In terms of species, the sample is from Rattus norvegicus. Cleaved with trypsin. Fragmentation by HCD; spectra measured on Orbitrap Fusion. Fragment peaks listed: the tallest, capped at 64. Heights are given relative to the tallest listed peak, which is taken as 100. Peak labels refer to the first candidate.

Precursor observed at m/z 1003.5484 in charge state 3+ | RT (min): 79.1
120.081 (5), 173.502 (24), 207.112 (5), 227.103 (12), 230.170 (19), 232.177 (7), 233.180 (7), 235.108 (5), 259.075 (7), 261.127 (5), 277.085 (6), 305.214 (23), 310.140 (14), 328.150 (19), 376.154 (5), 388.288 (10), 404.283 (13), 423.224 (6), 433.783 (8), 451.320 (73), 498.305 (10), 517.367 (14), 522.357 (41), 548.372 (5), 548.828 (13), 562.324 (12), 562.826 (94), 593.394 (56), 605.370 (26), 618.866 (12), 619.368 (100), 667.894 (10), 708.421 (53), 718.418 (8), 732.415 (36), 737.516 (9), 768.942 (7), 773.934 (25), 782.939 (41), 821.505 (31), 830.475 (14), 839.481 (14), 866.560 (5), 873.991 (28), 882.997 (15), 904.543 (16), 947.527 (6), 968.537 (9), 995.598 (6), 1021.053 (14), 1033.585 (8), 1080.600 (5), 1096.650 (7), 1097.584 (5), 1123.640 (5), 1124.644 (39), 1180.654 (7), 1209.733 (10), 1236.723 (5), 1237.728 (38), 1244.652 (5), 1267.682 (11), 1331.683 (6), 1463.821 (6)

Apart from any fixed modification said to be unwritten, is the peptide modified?
Yes. To be listed: a TMTpro tag on the N-terminus, a TMTpro tag on K1, oxidation on M13 and a TMTpro tag on K18.

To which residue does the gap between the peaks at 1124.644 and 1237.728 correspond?
The gap is 113.084, which matches leucine or isoleucine (L/I), residue mass 113.084.

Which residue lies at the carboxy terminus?
Lysine, K.

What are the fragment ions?
451.320 [y1]; 522.357 [y2]; 593.394 [y3]; 708.421 [y4]; 821.505 [y5]; 968.537 [y6]; 1097.584 [y7]; 1244.652 [y8]; 1331.683 [y9]; 737.516 [b1]; 866.560 [b2]; 433.783 [b2++]; 995.598 [b3]; 498.305 [b3++]; 1124.644 [b4]; 562.826 [b4++]; 1237.728 [b5]; 619.368 [b5++]; 667.894 [b6++]; 1463.821 [b7]; 732.415 [b7++]; 782.939 [b8++]; 839.481 [b9++]; 882.997 [b10++]; 1021.053 [b12++]; 904.543 [y6-CH4SO]; 1033.585 [y7-CH4SO]; 1180.654 [y8-CH4SO]; 1267.682 [y9-CH4SO]; 773.934 [b8-H2O++]; 830.475 [b9-H2O++]; 873.991 [b10-H2O++]; 947.527 [b11-H2O++]; 1096.650 [a4]; 1209.733 [a5]; 207.112 [internal SF-CO]; 227.103 [internal PE]; 235.108 [internal SF]; 259.075 [internal EM(+15.99)-H2O]; 261.127 [internal M(+15.99)L]; 277.085 [internal EM(+15.99)]; 310.140 [internal PET-H2O]; 328.150 [internal PET]; 376.154 [internal M(+15.99)LD]; 120.081 [Imm-F]; 305.214 [intact tag]

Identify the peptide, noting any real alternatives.
(+304.21)-K(+304.21)EEEIPETISFEM(+15.99)LDAAK(+304.21) (0.99)